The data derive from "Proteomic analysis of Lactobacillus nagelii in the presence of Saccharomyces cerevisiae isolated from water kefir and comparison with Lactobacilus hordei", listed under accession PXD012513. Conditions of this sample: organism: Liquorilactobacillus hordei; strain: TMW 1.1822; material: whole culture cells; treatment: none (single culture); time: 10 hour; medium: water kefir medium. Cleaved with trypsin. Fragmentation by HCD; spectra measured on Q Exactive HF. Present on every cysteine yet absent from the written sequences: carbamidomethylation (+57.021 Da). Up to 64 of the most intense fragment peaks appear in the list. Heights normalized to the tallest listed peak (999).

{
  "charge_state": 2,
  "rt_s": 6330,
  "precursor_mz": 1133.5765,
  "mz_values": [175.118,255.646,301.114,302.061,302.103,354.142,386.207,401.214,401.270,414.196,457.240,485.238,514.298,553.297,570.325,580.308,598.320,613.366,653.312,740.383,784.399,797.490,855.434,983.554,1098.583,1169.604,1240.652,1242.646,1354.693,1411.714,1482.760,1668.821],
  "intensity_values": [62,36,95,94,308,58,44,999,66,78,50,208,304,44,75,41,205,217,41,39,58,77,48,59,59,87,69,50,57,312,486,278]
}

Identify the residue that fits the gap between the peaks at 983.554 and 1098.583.
Observed 115.029, residue mass 115.027, matched to aspartate (D).

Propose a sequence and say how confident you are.
GAGDIALWAGNAADADAIVIPER, probability 0.99

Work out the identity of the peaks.
y1 (175.118) | b4 (301.114) | y3 (401.214) | b5 (414.196) | a6 (457.240) | b6 (485.238) | y4 (514.298) | a7 (570.325) | b7-18 (580.308) | b7 (598.320) | y5 (613.366) | b8 (784.399) | y7 (797.490) | b9 (855.434) | y9 (983.554) | y10 (1098.583) | y11 (1169.604) | y12 (1240.652) | y13 (1354.693) | y14 (1411.714) | y15 (1482.760) | y16 (1668.821)